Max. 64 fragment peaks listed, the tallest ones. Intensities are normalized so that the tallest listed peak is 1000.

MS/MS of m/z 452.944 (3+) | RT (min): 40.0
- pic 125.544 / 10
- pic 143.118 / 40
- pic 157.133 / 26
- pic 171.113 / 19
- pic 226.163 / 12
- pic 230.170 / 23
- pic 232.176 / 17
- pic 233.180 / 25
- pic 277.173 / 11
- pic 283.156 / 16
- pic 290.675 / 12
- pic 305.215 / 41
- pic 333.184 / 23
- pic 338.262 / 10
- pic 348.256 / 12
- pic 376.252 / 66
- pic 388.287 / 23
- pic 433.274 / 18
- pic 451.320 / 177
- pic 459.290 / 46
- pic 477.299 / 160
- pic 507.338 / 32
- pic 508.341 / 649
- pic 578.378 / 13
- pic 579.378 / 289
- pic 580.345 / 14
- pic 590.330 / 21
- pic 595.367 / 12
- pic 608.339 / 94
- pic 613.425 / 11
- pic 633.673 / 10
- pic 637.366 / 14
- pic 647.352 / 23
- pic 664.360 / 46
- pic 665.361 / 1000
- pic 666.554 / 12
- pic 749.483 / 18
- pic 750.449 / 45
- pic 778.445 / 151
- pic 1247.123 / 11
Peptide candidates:
1) [TMTpro]-ATMGLAGK[TMTpro]	confident
Mods: a TMTpro tag on the N-terminus and a TMTpro tag on K8 | Elemental formula: C47[13C]14H107N11[15N]4O16S | Calculated monoisotopic mass: 1355.8092 Da | Matched intensity: 89% | Bond coverage: 7 of 7 | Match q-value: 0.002 | Protein match: Alpha-1,3/1,6-mannosyltransferase ALG2 (Alg2, Q9DBE8) | Protein positions: 384-391 | Organism: Mus musculus
Ion assignments:
- pic 125.544 / 10 <none>
- pic 143.118 / 40 <internal-GL-CO>
- pic 157.133 / 26 <none>
- pic 171.113 / 19 <internal-GL>
- pic 226.163 / 12 <y1²⁺>
- pic 230.170 / 23 <none>
- pic 232.176 / 17 <none>
- pic 233.180 / 25 <none>
- pic 277.173 / 11 <none>
- pic 283.156 / 16 <none>
- pic 290.675 / 12 <none>
- pic 305.215 / 41 <cleaved tag>
- pic 333.184 / 23 <none>
- pic 338.262 / 10 <none>
- pic 348.256 / 12 <a1>
- pic 376.252 / 66 <b1>
- pic 388.287 / 23 <none>
- pic 433.274 / 18 <none>
- pic 451.320 / 177 <y1>
- pic 459.290 / 46 <b2-H2O>
- pic 477.299 / 160 <b2>
- pic 507.338 / 32 <none>
- pic 508.341 / 649 <y2>
- pic 578.378 / 13 <none>
- pic 579.378 / 289 <y3>
- pic 580.345 / 14 <a3>
- pic 590.330 / 21 <b3-H2O>
- pic 595.367 / 12 <none>
- pic 608.339 / 94 <b3>
- pic 613.425 / 11 <none>
- pic 633.673 / 10 <none>
- pic 637.366 / 14 <a4>
- pic 647.352 / 23 <b4-H2O>
- pic 664.360 / 46 <none>
- pic 665.361 / 1000 <b4>
- pic 666.554 / 12 <none>
- pic 749.483 / 18 <y5>
- pic 750.449 / 45 <a5>
- pic 778.445 / 151 <b5>
- pic 1247.123 / 11 <none>

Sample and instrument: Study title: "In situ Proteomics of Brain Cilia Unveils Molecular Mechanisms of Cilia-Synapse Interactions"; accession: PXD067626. Derived from Mus musculus. Recorded for this sample: extract: streptavidin-enriched biotinylated proteins; fraction: fraction 9. Protein digestion was performed with trypsin. The technique used to fragment the peptides was HCD.